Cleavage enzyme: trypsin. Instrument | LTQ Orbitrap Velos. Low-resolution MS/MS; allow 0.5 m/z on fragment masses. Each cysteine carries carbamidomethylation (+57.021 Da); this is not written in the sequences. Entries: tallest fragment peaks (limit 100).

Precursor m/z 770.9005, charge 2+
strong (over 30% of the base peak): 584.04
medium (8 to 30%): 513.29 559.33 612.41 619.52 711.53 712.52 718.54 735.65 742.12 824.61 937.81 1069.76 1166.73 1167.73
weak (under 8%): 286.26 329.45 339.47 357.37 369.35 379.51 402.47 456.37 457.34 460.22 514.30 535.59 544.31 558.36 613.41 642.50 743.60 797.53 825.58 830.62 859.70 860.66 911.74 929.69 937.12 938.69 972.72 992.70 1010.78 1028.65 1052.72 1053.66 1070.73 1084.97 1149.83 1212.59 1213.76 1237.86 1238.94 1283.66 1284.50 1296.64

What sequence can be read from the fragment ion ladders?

Neutral mass 1539.786 Da (precursor m/z 770.9005, 2+).

Here is the y series, read from the C-terminus and starting from water plus a proton (19.018):
y? 369.35: +350.33 = a gap, not read here
y? 456.37: +87.02 = S
y? 513.29: +56.92 = G
y? 612.41: +99.12 = V
y? 711.53: +99.12 = V
y? 824.61: +113.08 = L/I
y? 937.81: +113.20 = L/I
y? 1052.72: +114.91 = D
y? 1212.59: +159.87 = C(+57.02)
y? 1283.66: +71.07 = A
Subtracting the last y ion from MH+: 257.13 = possibly A + W, or C(+57.02) + P, or E + K/Q, or R + T

b series, reading in from the N-terminus, initial value a proton (1.007):
b? 830.62: +829.61 = a gap, not read here
b? 929.69: +99.07 = V
b? 1028.65: +98.96 = V

These singly charged ions give only part of the sequence: <257.13>ACDLLVVGS<350.33>. Mass does not tell L from I, so L stands for either.

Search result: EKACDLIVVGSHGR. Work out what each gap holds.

The gap of 257.13 is EK, calculated 257.138.
The gap of 350.33 is HGR, calculated 350.181.
Peptide mass: 1539.783 Da (calculated).

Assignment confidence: confident, 99%
Matched peaks:
y3	369.35
y4	456.37
y4 iso1	457.34
y5	513.29
y5 iso1	514.30
y6	612.41
y6 iso1	613.41
y12++	642.50
y7	711.53
y7 iso1	712.52
y8	824.61
y8 iso1	825.58
b7	830.62
b8	929.69
y9	937.81
y9 iso1	938.69
b9-H2O	1010.78
b9	1028.65
y10	1052.72
y10 iso1	1053.66
y11	1212.59
y11 iso1	1213.76
y12	1283.66
y12 iso1	1284.50